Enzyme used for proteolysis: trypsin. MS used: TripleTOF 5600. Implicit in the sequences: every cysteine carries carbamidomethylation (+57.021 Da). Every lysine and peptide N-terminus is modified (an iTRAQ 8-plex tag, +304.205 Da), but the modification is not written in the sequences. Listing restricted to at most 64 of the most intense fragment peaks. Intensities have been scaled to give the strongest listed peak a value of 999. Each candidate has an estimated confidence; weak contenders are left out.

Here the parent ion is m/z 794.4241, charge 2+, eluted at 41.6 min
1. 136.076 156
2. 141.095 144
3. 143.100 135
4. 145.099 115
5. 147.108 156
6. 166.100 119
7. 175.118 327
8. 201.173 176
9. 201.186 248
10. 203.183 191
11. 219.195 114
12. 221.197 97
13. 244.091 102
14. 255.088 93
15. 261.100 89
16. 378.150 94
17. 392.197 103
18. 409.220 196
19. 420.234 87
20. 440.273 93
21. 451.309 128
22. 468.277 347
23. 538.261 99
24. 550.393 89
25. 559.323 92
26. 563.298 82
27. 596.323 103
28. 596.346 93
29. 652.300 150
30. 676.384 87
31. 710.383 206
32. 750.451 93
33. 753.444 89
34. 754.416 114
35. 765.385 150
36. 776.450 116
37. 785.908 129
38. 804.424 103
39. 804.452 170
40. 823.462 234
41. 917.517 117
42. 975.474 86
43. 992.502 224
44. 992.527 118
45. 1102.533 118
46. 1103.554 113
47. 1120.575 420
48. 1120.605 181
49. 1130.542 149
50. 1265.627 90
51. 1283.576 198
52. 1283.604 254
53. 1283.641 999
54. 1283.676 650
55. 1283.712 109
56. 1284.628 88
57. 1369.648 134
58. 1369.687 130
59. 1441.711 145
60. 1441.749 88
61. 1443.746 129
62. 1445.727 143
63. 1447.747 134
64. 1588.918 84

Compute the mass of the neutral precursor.
It comes to 1586.834 Da, via (m/z − 1.00728) × 2.

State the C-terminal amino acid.
That is arginine (R).

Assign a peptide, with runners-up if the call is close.
YQNLLNEFSR
Match confidence: 0.99

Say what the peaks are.
136.076 is immonium Y; 175.118 is y1+; 392.197 is y3-NH3+; 409.220 is y3+; 440.273 is a1+; 468.277 is b1+; 538.261 is y4+; 596.323 is b2+; 652.300 is y5+; 710.383 is b3+; 765.385 is y6+; 785.908 is prec-NH3++; 823.462 is b4+; 975.474 is y8-NH3+; 992.527 is y8+; 1103.554 is y9-NH3+; 1120.575 is y9+